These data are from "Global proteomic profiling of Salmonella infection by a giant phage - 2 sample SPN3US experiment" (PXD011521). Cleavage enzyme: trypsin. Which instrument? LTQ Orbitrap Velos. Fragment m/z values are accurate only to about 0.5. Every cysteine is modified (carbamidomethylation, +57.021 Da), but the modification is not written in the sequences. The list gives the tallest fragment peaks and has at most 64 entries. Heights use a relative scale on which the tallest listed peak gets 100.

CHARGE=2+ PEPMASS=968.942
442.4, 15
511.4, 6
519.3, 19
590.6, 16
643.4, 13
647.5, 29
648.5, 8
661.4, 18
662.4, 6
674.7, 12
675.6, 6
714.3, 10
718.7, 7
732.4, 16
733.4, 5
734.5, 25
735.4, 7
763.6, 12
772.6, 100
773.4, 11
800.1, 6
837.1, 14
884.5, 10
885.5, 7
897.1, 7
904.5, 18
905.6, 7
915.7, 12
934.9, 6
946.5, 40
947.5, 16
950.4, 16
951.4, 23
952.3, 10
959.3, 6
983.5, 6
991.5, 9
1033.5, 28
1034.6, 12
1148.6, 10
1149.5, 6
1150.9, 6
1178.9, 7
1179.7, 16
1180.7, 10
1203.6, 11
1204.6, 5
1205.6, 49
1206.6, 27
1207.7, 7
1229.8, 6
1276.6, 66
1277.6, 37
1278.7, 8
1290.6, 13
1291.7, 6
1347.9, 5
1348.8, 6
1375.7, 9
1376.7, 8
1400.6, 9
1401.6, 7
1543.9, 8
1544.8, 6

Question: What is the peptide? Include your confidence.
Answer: YTEPAVAGDSPDSPFQQK - 0.99

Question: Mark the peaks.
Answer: {"b6-H2O": 643.4, "y5": 647.5, "y5 isotope": 648.5, "b6": 661.4, "b6 isotope": 662.4, "b7-H2O": 714.3, "b7": 732.4, "b7 isotope": 733.4, "y6": 734.5, "y6 isotope": 735.4, "y15-H2O 2+": 763.6, "y15 2+": 772.6, "y16 2+": 837.1, "b9": 904.5, "b9 isotope": 905.6, "y8": 946.5, "y8 isotope": 947.5, "b10": 991.5, "y9": 1033.5, "y9 isotope": 1034.6, "y10": 1148.6, "y10 isotope": 1149.5, "b12": 1203.6, "b12 isotope": 1204.6, "y11": 1205.6, "y11 isotope": 1206.6, "y12": 1276.6, "y12 isotope": 1277.6, "b13": 1290.6, "b13 isotope": 1291.7, "y13": 1375.7, "y13 isotope": 1376.7, "y15": 1543.9, "y15 isotope": 1544.8}